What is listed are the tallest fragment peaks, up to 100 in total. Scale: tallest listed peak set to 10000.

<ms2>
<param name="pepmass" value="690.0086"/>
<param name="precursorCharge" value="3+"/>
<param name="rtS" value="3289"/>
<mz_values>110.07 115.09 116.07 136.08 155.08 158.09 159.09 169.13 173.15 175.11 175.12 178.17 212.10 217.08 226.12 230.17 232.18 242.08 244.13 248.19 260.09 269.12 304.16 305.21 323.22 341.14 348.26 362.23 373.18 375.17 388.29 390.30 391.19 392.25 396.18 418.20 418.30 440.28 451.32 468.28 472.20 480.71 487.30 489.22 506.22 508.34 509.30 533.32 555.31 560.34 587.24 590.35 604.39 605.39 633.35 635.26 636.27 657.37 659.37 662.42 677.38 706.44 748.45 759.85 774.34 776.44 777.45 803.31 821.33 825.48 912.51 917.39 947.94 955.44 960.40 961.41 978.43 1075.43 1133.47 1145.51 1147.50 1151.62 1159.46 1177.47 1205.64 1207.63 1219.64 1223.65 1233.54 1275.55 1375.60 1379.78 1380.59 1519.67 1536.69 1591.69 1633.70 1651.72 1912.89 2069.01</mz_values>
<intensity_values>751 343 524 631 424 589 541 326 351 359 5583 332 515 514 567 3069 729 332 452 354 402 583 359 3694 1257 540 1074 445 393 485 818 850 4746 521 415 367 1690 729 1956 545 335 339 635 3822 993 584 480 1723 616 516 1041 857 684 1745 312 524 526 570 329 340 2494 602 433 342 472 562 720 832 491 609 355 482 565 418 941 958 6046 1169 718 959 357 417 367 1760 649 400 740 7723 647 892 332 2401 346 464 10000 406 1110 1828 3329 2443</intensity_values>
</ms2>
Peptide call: (+304.21)-LN(+0.98)GSVVTDGEREDSER
Assignment confidence: 0.99
Not ruled out: none close
Calculated mass: 2067.0041 Da
Error: -0.1 ppm
Bond coverage: 12 of 15
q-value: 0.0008
Protein match: Tubulin-specific chaperone cofactor E-like protein (Tbcel, Q8C5W3)
Species: Mus musculus
Precursor neutral mass: 2067.004 Da
Residues the ladder does not order: V6-D8, G9-E10
Fragment annotation: 158.09 (y1-NH3+) | 175.12 (y1+) | 226.12 (int GSV-H2O) | 242.08 (int N(+0.98)GS-H2O) | 244.13 (int GSV) | 260.09 (int N(+0.98)GS) | 304.16 (y2+) | 305.21 (cleaved tag) | 373.18 (y3-H2O+) | 390.30 (a1+) | 391.19 (y3+) | 396.18 (y6++) | 418.30 (b1+) | 489.22 (y8++) | 506.22 (y4+) | 533.32 (b2+) | 590.35 (b3+) | 635.26 (y5+) | 659.37 (b4-H2O+) | 677.38 (b4+) | 748.45 (a5+) | 774.34 (y6-NH3+) | 776.44 (b5+) | 960.40 (y8-NH3+) | 961.41 (y8-NH3+ iso1) | 1075.43 (y9-NH3+) | 1275.55 (y11-NH3+) | 1633.70 (y15-NH3+)

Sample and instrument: Sampled organism(s): Mus musculus. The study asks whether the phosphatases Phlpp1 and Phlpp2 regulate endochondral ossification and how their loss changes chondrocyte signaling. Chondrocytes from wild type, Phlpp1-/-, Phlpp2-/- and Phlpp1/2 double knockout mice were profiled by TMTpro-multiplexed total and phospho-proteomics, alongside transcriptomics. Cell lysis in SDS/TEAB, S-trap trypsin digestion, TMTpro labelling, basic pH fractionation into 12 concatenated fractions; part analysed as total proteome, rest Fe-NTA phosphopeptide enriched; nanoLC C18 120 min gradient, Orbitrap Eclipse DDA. Experimental condition: material: chondrocytes; extract: total protein (unenriched); fraction: 11. Cleavage enzyme: trypsin.